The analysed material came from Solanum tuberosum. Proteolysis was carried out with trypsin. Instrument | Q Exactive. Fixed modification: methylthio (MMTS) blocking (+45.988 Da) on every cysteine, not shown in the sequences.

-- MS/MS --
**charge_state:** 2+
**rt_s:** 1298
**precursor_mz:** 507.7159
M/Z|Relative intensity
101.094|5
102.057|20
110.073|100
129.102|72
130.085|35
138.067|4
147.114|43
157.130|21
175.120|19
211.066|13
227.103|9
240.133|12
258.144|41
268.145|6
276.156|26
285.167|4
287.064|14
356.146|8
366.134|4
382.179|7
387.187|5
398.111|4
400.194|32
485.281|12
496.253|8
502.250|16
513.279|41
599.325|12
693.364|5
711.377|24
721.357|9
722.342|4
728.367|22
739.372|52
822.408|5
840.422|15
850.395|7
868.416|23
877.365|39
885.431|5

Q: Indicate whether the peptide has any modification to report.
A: No reportable modification.

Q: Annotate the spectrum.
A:
175.120: y1 +R
599.325: y5
728.367: y6 +E
877.365: y7 +C
287.064: b2 +HC
382.179: y3-17
110.073: immonium H

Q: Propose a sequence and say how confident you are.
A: HCESLSHR [near certain]
Another precursor seems to contribute: QRDIPEEK/2 at m/z 507.76, with y1 147.114, y2 276.156, b2 285.167, b3 400.194, y4 502.250, b4 513.279, b6 739.372, b7 868.416